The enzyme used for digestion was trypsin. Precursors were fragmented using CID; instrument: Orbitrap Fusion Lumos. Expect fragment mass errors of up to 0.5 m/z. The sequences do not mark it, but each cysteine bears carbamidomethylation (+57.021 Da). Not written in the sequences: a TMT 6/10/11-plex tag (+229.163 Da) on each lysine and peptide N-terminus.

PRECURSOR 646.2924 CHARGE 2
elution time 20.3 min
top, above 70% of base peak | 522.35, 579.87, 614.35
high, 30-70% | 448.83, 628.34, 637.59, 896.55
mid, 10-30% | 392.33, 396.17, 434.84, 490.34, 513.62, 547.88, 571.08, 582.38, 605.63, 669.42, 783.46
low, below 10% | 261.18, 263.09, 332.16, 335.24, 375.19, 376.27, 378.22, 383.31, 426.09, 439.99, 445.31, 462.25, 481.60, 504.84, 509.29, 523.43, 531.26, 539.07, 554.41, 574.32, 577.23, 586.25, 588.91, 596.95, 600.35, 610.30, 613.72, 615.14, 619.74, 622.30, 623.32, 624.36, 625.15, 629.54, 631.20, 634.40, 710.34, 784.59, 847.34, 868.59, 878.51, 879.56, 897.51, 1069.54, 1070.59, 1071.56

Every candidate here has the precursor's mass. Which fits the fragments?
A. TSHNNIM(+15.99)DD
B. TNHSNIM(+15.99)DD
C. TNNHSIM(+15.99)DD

B, sequence TNHSNIM(+15.99)DD. How many b and y ions match? 12 for A, 16 for B and 11 for C.

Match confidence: near certain
Fragment matches: [(378.22, "y3-H2O"), (392.33, "b5++"), (396.17, "y3"), (445.31, "b2"), (448.83, "b6++"), (509.29, "y4"), (522.35, "b7++"), (554.41, "a3"), (579.87, "b8++"), (582.38, "b3"), (623.32, "y5"), (624.36, "y5 isotope"), (637.59, "precursor-H2O++"), (669.42, "b4"), (710.34, "y6"), (783.46, "b5"), (784.59, "b5 isotope"), (847.34, "y7"), (868.59, "a6"), (896.55, "b6"), (897.51, "b6 isotope")]